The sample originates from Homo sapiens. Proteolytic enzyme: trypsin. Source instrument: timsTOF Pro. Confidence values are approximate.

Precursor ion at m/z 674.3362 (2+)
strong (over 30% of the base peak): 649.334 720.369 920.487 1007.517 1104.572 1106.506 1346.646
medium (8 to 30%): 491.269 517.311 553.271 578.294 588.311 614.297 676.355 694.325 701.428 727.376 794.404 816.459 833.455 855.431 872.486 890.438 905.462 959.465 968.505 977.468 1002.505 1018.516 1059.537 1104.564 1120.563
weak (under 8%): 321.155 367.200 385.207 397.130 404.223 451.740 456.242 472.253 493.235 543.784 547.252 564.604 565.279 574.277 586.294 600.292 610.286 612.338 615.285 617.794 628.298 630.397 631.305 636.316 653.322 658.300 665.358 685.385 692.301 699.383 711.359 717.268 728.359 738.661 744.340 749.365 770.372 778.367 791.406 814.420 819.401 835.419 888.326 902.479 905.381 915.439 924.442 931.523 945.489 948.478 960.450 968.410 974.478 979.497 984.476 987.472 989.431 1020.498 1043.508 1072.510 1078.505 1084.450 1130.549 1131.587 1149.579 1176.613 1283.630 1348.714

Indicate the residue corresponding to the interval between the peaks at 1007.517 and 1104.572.
The separation is 97.055, consistent with proline (P) at residue mass 97.053.

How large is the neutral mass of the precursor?
Take the m/z, subtract 1.00728, multiply what remains by 2, and you get 1346.658 Da.

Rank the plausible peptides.
1) GDAPSSLAASGIC[Propionamide]K (confident, 99%)

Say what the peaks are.
321.155 (y2) | 491.269 (y4) | 578.294 (y5) | 649.334 (y6) | 720.369 (y7) | 833.455 (y8) | 920.487 (y9) | 1007.517 (y10) | 1104.572 (y11) | 588.311 (y12++) | 628.298 (b7) | 770.372 (b9) | 902.479 (y9-H2O) | 451.740 (y9-H2O++) | 543.784 (y11-H2O++) | 610.286 (b7-H2O) | 385.207 (int PSSL) | 456.242 (int PSSLA)

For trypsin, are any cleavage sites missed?
None were missed.

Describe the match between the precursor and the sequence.
Taking 674.3323 as the calculated m/z, the error equals +5.8 ppm.

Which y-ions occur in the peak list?
y2, y4, y5, y6, y7, y8, y9, y10, y11 and y12.